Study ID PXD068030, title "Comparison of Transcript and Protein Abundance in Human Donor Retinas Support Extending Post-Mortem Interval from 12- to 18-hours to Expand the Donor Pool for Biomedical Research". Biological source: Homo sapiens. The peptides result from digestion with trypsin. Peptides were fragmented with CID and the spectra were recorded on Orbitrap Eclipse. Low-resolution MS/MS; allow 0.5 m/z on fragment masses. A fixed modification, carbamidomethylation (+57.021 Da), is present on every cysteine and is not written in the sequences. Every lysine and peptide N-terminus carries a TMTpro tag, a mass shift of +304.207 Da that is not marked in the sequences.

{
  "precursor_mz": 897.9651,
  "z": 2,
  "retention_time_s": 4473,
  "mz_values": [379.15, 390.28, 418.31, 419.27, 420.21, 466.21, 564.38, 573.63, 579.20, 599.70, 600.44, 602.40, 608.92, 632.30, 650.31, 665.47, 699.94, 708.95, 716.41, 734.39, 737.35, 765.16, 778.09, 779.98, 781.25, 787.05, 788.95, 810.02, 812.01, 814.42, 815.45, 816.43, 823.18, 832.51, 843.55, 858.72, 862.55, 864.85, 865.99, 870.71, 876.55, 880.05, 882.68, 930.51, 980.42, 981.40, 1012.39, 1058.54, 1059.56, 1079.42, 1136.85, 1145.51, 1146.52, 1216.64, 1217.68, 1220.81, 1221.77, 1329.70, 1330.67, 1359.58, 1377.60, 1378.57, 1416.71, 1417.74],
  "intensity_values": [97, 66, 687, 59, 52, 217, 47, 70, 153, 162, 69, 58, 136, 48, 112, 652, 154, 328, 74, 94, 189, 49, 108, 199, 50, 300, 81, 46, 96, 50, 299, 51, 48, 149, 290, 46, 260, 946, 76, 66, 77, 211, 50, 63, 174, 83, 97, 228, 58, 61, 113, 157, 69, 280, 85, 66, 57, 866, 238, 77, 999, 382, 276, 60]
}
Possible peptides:
* LPSNVDQSALSCSL, probability 0.99
Chemical formula: C69[13C]7H128N18[15N]2O27S
Monoisotopic mass: 1793.9154 Da
Share of listed intensity explained: 54%
Backbone bonds with an ion: 10 of 13
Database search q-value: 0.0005
Protein: Alpha-crystallin A chain (CRYAA, P02489)
Residues: 120-133
Cleavage: one end was not made by the enzyme
Order not fixed by the main ion series: P2-S3, C12-L14
Labelled peaks: 379.15 is y(3)+, 390.28 is a(1)+, 418.31 is b(1)+, 419.27 is b(1)+ isotope, 466.21 is y(4)+, 579.20 is y(5)+, 602.40 is b(3)+, 632.30 is y(6)-H2O+, 650.31 is y(6)+, 716.41 is b(4)+, 737.35 is y(7)+, 815.45 is b(5)+, 816.43 is b(5)+ isotope, 930.51 is b(6)+, 980.42 is y(9)+, 981.40 is y(9)+ isotope, 1058.54 is b(7)+, 1059.56 is b(7)+ isotope, 1079.42 is y(10)+, 1145.51 is b(8)+, 1146.52 is b(8)+ isotope, 1216.64 is b(9)+, 1217.68 is b(9)+ isotope, 1329.70 is b(10)+, 1330.67 is b(10)+ isotope, 1359.58 is y(13)-H2O+, 1377.60 is y(13)+, 1378.57 is y(13)+ isotope, 1416.71 is b(11)+, 1417.74 is b(11)+ isotope